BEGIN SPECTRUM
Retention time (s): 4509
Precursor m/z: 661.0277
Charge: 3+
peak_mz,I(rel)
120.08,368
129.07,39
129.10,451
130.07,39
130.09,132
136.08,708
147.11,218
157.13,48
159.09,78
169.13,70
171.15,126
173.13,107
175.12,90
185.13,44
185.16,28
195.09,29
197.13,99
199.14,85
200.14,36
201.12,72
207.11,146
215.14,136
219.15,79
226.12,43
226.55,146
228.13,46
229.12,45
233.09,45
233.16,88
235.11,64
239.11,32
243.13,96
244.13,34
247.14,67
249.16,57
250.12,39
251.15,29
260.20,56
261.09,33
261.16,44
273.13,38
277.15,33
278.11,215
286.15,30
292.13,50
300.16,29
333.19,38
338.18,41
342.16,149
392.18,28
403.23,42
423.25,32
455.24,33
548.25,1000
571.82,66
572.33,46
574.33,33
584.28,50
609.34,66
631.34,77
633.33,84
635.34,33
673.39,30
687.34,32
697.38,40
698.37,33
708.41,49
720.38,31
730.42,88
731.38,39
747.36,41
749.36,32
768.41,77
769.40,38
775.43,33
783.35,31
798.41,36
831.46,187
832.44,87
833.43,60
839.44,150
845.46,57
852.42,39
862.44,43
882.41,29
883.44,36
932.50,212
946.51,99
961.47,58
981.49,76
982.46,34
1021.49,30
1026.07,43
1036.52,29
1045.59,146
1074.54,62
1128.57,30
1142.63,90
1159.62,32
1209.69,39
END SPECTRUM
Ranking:
  FGHIELAAPVTHVWYLK (prob. 0.99)
Modified residues: none
Chemical formula: C97H141N23O22
Monoisotopic mass: 1980.0622 Da
Precursor error: -0.4 ppm
Species: Fervidobacterium pennivorans
Precursor neutral mass: 1980.061 Da
Residues whose order the peaks leave open: F1-H3, L6-A7, W14-Y15
Annotation:
y1: 147.11
y2: 260.20
y4: 609.34
y5: 708.41
y6: 845.46
y7: 946.51
y8: 1045.59
y9: 1142.63
y9^2: 571.82
b3: 342.16
b4: 455.24
b5: 584.28
b7: 768.41
b8: 839.44
y1-18: 129.10
y1-17: 130.09
VTH internal: 338.18
PVTHVW internal: 720.38
Imm-F: 120.08
Imm-Y: 136.08
Imm-W: 159.09
Probable co-eluting peptide: YNLTTVLDVER (2+, m/z 661.85): y1 175.12, b2 278.11, y3 403.23, y5 631.34, y7 831.46, y8 932.50

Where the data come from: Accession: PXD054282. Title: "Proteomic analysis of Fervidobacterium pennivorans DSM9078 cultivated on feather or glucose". The origin of the sample is Fervidobacterium pennivorans DSM 9078. Recorded for this sample: strain: DSM 9078; genome: CP003260. The digest was prepared with trypsin. The data come from Orbitrap Exploris 480.